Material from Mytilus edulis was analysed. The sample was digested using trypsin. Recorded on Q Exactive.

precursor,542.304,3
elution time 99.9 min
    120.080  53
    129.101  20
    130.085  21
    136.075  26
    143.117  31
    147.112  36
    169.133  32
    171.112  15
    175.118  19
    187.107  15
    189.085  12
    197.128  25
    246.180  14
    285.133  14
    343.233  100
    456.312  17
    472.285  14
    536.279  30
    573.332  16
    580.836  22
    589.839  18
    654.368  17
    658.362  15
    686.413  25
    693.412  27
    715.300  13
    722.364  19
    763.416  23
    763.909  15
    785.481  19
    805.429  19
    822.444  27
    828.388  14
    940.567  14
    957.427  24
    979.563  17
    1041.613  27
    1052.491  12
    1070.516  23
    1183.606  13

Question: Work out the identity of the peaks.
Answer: {"y3": 343.233, "F immonium": 120.080, "y1": 147.112, "int PV-CO": 169.133, "a2": 143.117, "y9": 1041.613, "int PV": 197.128, "y13²⁺": 763.416, "y10-H2O²⁺": 580.836, "y1-NH3": 130.085, "y1-H2O": 129.101, "y10²⁺": 589.839, "y11-H2O²⁺": 654.368, "y4": 456.312, "b2": 171.112, "int FH": 285.133, "y8": 940.567, "y2": 246.180}

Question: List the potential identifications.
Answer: VAEFHTELELLPVK (99%)

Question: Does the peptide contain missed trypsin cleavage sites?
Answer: It has none.

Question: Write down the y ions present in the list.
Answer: y1, y2, y3, y4, y8, y9, y10 and y13.